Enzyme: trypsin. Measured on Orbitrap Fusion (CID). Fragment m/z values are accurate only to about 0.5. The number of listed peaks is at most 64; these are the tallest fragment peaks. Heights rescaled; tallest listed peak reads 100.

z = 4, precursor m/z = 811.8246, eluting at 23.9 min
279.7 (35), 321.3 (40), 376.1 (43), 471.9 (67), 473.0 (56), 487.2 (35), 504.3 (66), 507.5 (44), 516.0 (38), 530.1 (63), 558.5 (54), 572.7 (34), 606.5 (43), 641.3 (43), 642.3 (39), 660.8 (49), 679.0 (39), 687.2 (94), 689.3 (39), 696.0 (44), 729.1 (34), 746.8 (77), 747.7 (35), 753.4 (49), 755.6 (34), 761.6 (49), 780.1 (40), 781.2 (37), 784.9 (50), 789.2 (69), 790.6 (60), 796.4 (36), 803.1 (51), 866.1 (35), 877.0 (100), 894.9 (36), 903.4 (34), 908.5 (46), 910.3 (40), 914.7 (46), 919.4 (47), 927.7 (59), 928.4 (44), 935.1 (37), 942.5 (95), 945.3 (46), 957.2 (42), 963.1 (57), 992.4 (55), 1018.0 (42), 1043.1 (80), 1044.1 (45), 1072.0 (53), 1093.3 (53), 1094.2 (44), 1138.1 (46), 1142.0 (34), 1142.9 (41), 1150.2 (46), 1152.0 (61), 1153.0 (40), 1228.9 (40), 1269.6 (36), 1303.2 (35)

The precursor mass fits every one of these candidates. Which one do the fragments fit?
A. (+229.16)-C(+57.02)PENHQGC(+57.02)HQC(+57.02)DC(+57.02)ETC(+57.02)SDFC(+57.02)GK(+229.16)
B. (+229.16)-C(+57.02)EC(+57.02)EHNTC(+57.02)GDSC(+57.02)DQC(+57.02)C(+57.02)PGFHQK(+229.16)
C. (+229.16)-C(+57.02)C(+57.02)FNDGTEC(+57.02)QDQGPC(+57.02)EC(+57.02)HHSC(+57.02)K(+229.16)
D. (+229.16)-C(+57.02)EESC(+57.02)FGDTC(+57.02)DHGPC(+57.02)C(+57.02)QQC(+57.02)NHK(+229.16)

B: (+229.16)-C(+57.02)EC(+57.02)EHNTC(+57.02)GDSC(+57.02)DQC(+57.02)C(+57.02)PGFHQK(+229.16).

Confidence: firm, 99%
Fragment assignments: 877.0 = y12(2+), 942.5 = y6, 1043.1 = y15(2+), 746.8 = b10(2+), 504.3 = y2, 1152.0 = b16(2+), 790.6 = b11(2+), 927.7 = b13(2+), 963.1 = y14(2+), 1093.3 = y16(2+), 1072.0 = b15(2+), 660.8 = b8(2+), 945.3 = b5, 376.1 = y1, 641.3 = y3, 1228.9 = b18(2+), 689.3 = b9(2+)